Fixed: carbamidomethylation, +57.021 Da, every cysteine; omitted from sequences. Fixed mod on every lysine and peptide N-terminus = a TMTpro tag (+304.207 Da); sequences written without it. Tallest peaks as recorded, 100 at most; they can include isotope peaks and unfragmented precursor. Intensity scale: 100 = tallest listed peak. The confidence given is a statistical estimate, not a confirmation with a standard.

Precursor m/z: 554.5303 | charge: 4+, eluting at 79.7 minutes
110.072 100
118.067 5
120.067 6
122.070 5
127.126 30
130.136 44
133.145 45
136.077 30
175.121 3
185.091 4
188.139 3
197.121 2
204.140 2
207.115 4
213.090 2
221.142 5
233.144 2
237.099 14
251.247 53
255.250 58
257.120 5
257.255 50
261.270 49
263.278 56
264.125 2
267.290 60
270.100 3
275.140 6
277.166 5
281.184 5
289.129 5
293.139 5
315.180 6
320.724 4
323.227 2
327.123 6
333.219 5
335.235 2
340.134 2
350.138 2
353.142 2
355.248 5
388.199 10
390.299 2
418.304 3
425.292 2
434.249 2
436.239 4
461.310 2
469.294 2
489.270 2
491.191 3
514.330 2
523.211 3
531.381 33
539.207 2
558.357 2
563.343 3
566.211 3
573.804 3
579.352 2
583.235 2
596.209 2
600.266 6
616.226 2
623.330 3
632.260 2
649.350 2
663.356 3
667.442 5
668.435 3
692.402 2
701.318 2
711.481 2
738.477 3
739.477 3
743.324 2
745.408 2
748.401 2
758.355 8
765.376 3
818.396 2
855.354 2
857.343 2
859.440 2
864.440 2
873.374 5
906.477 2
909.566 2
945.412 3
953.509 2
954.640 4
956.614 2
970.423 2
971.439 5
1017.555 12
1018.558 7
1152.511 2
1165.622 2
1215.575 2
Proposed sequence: LLHAYDEVPDGTQCHR (0.99)
Modifications: only the fixed ones | Error: +4.9 ppm | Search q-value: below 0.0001 | Precursor neutral mass: 2214.092 Da
Peak labels:
- 175.121: y1+
- 600.266: y4+
- 701.318: y5+
- 873.374: y7+
- 970.423: y8+
- 418.304: b1+
- 531.381: b2+
- 668.435: b3+
- 739.477: b4+
- 1017.555: b6+
- 573.804: b7++
- 623.330: b8++
- 583.235: y4-NH3+
- 855.354: y7-H2O+
- 390.299: a1+
- 711.481: a4+
- 110.072: immonium H
- 136.077: immonium Y
- 127.126: reporter
- 130.136: reporter
- 133.145: reporter
- 1018.558: b6+ isotope

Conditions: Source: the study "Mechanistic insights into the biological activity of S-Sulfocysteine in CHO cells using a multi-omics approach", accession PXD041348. The sample comes from Cricetulus griseus. Conditions of this sample: run type: fraction series; strain: CHO-K1 GS; material: cells; extract: tryptic peptides, high pH reversed-phase fraction; fraction: fraction 3. Cleavage enzyme: trypsin. MS instrument: timsTOF Pro.